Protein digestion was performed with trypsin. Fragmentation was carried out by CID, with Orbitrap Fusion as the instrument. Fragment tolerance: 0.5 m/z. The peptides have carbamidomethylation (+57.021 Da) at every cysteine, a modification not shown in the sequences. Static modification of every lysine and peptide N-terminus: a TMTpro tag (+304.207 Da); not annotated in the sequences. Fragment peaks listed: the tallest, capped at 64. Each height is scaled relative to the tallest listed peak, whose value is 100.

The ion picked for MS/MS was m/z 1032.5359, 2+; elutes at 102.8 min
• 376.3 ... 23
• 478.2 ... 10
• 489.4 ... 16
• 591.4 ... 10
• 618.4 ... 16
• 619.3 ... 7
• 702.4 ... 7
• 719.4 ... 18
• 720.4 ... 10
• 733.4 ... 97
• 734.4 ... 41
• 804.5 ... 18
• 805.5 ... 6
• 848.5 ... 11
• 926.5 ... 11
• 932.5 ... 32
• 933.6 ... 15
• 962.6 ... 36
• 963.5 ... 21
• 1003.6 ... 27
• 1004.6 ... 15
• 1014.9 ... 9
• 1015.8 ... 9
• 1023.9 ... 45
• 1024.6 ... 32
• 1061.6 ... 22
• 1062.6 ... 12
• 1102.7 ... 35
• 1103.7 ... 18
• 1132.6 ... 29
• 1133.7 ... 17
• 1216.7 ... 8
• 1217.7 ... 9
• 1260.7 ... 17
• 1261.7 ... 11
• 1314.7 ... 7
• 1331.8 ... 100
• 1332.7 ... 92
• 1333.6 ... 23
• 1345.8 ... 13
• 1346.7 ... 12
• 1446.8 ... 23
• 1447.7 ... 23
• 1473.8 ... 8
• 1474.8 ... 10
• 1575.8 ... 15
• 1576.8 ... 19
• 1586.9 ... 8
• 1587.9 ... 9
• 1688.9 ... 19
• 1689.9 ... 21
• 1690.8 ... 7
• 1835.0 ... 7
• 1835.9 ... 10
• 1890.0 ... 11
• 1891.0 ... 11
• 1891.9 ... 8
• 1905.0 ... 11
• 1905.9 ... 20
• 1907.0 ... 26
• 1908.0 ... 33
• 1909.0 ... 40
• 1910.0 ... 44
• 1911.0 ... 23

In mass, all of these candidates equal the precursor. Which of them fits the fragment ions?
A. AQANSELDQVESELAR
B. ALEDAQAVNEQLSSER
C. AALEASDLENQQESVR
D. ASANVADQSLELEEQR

B fits best. Matches (b and y ions) = 6 for A, 25 for B, 8 for C and 7 for D.

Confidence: 99%
Fragment assignments:
ion	m/z
y(4)	478.2
y(5)	591.4
y(6)	719.4
y(7)	848.5
y(8)	962.6
y(9)	1061.6
y(10)	1132.6
y(11)	1260.7
y(12)	1331.8
y(13)	1446.8
y(14)	1575.8
y(15)	1688.9
b(1)	376.3
b(2)	489.4
b(3)	618.4
b(4)	733.4
b(5)	804.5
b(6)	932.5
b(7)	1003.6
b(8)	1102.7
b(9)	1216.7
b(10)	1345.8
b(11)	1473.8
b(12)	1586.9
b(15)	1890.0
y(6)-NH3	702.4
y(12)-NH3	1314.7
parent-H2O++	1023.9
b(3) isotope	619.3
y(6) isotope	720.4
b(4) isotope	734.4
b(5) isotope	805.5
b(6) isotope	933.6
y(8) isotope	963.5
b(7) isotope	1004.6
y(9) isotope	1062.6
b(8) isotope	1103.7
y(10) isotope	1133.7
y(11) isotope	1261.7
y(12) isotope	1332.7
b(10) isotope	1346.7
y(13) isotope	1447.7
y(14) isotope	1576.8
b(12) isotope	1587.9
y(15) isotope	1689.9
b(15) isotope	1891.0